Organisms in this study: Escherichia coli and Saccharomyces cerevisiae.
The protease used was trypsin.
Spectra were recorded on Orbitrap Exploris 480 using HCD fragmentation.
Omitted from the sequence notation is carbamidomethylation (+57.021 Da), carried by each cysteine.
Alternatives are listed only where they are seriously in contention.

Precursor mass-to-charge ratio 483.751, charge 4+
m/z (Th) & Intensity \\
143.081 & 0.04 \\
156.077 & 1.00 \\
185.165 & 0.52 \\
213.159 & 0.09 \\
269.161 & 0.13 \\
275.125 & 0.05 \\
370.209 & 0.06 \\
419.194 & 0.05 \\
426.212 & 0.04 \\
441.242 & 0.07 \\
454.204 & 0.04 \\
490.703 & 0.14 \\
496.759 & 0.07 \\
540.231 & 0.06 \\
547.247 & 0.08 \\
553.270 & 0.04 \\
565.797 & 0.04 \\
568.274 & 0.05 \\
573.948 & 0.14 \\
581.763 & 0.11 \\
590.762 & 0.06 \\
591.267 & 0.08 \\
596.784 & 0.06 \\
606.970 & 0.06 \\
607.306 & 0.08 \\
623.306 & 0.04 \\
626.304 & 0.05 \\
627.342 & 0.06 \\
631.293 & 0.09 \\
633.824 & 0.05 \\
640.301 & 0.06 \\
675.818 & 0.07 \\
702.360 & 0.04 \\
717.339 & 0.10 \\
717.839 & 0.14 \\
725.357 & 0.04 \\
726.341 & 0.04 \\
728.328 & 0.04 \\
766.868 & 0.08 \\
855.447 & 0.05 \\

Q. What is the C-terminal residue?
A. It is histidine (H).

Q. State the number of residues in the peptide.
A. Residue count: 17.

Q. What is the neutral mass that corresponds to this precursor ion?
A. The neutral mass is 1930.975 Da, from (m/z − 1.00728) × 4.

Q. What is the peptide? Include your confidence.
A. IVSTQHHHHDLSVATLH, probability 99%

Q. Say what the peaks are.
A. y1+ (156.077), a2+ (185.165), y15+++ (573.948), y2+ (269.161), b2+ (213.159), y16+++ isotope (607.306), y4+ (441.242), y9++ (496.759), b10++ (596.784), y16+++ (606.970), y3+ (370.209), y6+ (627.342), y8+ (855.447), y11++ (633.824), internal HH (275.125), internal STQH (454.204), y12++ (702.360)

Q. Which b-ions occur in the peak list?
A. b2 and b10.